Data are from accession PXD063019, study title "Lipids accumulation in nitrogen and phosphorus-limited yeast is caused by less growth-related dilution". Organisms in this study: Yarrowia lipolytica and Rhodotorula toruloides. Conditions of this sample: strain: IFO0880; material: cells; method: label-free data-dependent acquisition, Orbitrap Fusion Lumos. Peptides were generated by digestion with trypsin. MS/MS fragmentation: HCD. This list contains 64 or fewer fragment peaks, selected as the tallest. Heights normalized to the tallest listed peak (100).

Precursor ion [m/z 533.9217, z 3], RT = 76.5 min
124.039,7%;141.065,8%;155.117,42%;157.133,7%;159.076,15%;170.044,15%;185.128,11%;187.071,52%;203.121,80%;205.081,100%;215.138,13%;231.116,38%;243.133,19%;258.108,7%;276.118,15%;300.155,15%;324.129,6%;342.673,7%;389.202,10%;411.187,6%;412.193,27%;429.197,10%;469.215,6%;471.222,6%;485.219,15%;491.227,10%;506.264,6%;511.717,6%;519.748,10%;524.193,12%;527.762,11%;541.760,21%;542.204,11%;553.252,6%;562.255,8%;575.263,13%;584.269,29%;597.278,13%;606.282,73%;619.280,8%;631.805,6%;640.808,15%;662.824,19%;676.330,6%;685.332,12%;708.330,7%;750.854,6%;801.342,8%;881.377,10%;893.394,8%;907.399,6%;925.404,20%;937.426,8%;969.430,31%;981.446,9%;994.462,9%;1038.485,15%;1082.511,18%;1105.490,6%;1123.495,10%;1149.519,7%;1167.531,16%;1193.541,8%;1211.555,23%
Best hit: not identified
Neutral mass: 1598.743 Da